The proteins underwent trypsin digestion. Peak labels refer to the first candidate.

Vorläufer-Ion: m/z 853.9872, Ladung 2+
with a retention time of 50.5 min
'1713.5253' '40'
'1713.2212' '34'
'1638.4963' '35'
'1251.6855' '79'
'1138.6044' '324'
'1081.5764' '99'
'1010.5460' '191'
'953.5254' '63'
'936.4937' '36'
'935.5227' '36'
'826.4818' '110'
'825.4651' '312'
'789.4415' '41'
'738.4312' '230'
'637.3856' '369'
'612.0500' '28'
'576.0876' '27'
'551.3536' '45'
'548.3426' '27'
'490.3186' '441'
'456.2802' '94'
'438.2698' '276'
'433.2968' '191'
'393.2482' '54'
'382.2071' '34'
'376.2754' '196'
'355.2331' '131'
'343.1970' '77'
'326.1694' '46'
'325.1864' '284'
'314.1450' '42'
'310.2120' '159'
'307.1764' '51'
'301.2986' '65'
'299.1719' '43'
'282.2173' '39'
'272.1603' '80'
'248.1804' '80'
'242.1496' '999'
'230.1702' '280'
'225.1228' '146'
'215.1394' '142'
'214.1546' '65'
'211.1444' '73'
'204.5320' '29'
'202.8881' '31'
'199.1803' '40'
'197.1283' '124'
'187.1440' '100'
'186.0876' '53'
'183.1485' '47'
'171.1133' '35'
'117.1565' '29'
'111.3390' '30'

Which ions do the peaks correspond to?
376.2754 -> y1, 433.2968 -> y2, 490.3186 -> y3, 637.3856 -> y4, 738.4312 -> y5, 825.4651 -> y6, 953.5254 -> y7, 1010.5460 -> y8, 1081.5764 -> y9, 1138.6044 -> y10, 1251.6855 -> y11, 242.1496 -> b2, 355.2331 -> b3, 456.2802 -> b4, 936.4937 -> y7-NH3, 225.1228 -> b2-NH3, 438.2698 -> b4-H2O, 551.3536 -> b5-H2O, 214.1546 -> a2, 171.1133 -> internal IG, 186.0876 -> internal GQ, 187.1440 -> internal LT-CO, 197.1283 -> internal LT-H2O, 215.1394 -> internal LT, 272.1603 -> internal TIG, 299.1719 -> internal IGAG, 314.1450 -> internal GAGQ, 325.1864 -> internal QLT-H2O, 343.1970 -> internal QLT, 230.1702 -> tag ion

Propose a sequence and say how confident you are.
IQLTIGAGQSTFGGK(tmt)
ID confidence: confident, 99%

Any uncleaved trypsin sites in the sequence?
None present.

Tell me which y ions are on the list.
y1, y2, y3, y4, y5, y6, y7, y8, y9, y10 and y11.

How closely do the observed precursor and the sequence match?
A theoretical m/z of 853.9856 puts the error at +1.9 ppm.